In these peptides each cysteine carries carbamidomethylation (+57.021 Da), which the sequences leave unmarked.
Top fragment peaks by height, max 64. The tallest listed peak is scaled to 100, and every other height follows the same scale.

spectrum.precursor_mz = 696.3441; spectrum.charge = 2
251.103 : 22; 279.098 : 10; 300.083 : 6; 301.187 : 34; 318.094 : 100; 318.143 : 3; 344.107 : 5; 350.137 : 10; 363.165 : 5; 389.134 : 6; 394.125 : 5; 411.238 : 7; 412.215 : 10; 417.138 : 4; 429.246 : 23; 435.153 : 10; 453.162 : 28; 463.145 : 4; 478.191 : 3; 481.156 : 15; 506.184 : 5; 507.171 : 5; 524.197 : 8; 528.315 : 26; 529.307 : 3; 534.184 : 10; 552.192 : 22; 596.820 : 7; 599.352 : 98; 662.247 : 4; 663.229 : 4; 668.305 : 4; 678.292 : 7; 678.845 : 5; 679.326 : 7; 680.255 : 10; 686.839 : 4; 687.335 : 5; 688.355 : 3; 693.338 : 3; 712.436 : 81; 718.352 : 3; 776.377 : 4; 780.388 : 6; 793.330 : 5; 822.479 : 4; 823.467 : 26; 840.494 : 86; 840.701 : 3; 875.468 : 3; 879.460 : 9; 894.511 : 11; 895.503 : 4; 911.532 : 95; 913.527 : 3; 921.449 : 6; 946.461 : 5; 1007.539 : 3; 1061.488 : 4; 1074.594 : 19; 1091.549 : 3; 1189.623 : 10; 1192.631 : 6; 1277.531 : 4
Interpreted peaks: 301.187 = y3 +GPK, 429.246 = y4 +Q, 528.315 = y5 +V, 599.352 = y6 +A, 712.436 = y7 +I, 840.494 = y8 +Q, 911.532 = y9 +A, 1074.594 = y10 +Y, 1189.623 = y11 +D, 318.094 = b3 +SDD, 481.156 = b4 +Y, 552.192 = b5 +A, 680.255 = b6 +Q, 793.330 = b7 +I, 411.238 = y4-18, 412.215 = y4-17, 823.467 = y8-17, 894.511 = y9-17, 300.083 = b3-18, 463.145 = b4-18, 534.184 = b5-18, 662.247 = b6-18, 663.229 = b6-17, 453.162 = a4, 524.197 = a5, 687.335 = prec-18^2, 251.103 = internal-DY-28, 279.098 = internal-DY, 350.137 = internal-DYA, 363.165 = internal-YAQ, 394.125 = internal-DDY, 478.191 = internal-DYAQ
Sequences that fit:
1. SDDYAQIAVQGPK: 0.99
PTMs: none
Precursor mass error: +0.6 ppm
Backbone bonds with an ion: 9 of 12
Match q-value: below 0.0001
Measured neutral mass: 1390.674 Da
Residues whose order the peaks leave open: S1-D2, G11-K13

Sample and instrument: The sample comes from Myxococcus xanthus DK 1622. Recorded for this sample: strain: DK1622 background; material: cells. Proteins were digested with trypsin. Spectra were acquired by HCD fragmentation; the instrument was Orbitrap Exploris 480.